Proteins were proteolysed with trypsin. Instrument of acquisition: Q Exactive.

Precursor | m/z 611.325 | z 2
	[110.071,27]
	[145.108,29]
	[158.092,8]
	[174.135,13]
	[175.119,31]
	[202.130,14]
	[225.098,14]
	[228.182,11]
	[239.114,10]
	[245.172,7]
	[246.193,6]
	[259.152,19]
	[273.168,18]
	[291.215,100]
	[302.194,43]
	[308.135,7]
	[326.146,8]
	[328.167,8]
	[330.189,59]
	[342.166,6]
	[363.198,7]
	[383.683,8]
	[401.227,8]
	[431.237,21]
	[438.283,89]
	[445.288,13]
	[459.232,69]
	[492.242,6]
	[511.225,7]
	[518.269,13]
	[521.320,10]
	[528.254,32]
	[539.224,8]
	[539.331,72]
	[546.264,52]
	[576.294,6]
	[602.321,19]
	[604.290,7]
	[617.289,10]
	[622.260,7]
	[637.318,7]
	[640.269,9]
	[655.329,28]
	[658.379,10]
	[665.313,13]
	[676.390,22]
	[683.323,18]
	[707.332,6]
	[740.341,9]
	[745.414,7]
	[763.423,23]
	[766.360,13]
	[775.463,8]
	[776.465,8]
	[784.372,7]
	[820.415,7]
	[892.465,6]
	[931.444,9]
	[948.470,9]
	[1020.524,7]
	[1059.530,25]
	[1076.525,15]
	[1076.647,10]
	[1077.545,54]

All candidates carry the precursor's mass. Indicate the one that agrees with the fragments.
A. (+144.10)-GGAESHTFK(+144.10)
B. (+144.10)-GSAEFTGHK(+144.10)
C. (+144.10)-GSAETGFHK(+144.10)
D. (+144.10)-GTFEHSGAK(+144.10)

A, i.e. (+144.10)-GGAESHTFK(+144.10). The counts of b and y ions that match are 16 for A, 4 for B, 4 for C and 4 for D.

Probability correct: 0.99
Marked peaks:
110.07 → immonium H
145.11 → intact tag
174.14 → a1
202.13 → b1
225.10 → int. SH
239.11 → int. HT
259.15 → b2
291.22 → y1
302.19 → a3
308.14 → int. SHT-H2O
326.15 → int. SHT
330.19 → b3
342.17 → b6^2
383.68 → b7-H2O^2
431.24 → a4
438.28 → y2
459.23 → b4
518.27 → a5
521.32 → y3-H2O
528.25 → b5-H2O
539.33 → y3
546.26 → b5
602.32 → prec-H2O^2
655.33 → a6
658.38 → y4-H2O
665.31 → b6-H2O
676.39 → y4
683.32 → b6
745.41 → y5-H2O
763.42 → y5
766.36 → b7-H2O
784.37 → b7
892.47 → y6
931.44 → b8
1020.52 → y8